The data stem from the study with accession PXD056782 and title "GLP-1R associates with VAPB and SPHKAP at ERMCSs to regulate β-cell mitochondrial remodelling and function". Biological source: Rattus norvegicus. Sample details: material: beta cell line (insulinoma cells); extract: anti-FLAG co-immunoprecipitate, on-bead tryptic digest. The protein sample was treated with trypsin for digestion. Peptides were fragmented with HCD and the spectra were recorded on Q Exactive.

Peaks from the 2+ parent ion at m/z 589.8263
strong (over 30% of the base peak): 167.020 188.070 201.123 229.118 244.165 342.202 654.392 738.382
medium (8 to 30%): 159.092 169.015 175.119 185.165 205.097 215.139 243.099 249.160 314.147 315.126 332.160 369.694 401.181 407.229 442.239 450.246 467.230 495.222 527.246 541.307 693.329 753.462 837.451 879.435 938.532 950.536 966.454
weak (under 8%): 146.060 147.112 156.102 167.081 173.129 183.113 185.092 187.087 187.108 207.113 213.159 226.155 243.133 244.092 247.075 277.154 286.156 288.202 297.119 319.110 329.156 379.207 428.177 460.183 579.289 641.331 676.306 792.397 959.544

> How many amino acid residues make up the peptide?
It contains 10 residues.

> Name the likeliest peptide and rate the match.
DILVPSFYPK [99%]

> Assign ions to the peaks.
y1+ = 147.112, y2+ = 244.165, y3+ = 407.229, y5+ = 641.331, y6+ = 738.382, y6++ = 369.694, y7+ = 837.451, y8+ = 950.536, b2+ = 229.118, b3+ = 342.202, y2-H2O+ = 226.155, a2+ = 201.123, internal PSF-H2O = 314.147, internal PSF = 332.160, internal PSFY = 495.222

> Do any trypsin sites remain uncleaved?
Zero.

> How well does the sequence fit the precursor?
From the calculated m/z, 589.8264, an error of -0.2 ppm follows.